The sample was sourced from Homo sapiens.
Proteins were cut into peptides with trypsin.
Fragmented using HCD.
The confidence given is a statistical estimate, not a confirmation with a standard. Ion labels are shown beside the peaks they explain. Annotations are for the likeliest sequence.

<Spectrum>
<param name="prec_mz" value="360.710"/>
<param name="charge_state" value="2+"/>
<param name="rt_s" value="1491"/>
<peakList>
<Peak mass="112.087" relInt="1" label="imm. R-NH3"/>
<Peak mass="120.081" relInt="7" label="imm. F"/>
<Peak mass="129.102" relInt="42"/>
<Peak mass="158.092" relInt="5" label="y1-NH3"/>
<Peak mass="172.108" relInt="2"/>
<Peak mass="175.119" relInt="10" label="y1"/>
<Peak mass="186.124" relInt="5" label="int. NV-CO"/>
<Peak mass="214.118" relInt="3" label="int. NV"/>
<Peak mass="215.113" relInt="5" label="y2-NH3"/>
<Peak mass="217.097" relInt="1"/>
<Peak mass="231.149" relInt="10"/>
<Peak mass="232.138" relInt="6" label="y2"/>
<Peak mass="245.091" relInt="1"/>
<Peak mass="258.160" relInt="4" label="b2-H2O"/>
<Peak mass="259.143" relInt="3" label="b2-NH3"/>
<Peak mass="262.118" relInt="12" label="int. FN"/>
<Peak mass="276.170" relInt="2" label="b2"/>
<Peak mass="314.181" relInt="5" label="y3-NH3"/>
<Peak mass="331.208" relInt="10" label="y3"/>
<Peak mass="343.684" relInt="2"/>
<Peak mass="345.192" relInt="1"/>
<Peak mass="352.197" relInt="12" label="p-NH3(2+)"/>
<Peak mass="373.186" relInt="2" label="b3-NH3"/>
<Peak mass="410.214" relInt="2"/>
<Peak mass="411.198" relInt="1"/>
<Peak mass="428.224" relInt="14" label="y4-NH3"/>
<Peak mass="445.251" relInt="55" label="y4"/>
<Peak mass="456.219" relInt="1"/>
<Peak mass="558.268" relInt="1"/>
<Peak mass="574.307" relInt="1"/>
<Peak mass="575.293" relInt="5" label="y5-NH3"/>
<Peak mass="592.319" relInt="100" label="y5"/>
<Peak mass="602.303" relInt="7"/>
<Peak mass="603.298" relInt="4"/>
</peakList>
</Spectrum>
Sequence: KFNVGR (confidence 0.99)
Monoisotopic mass: 719.4079 Da
Matched intensity: 77%
Protein match: Retinaldehyde-binding protein 1 (RLBP1, P12271)
Protein positions: 104-109
Measured neutral mass: 719.405 Da
Residues whose order the peaks leave open: none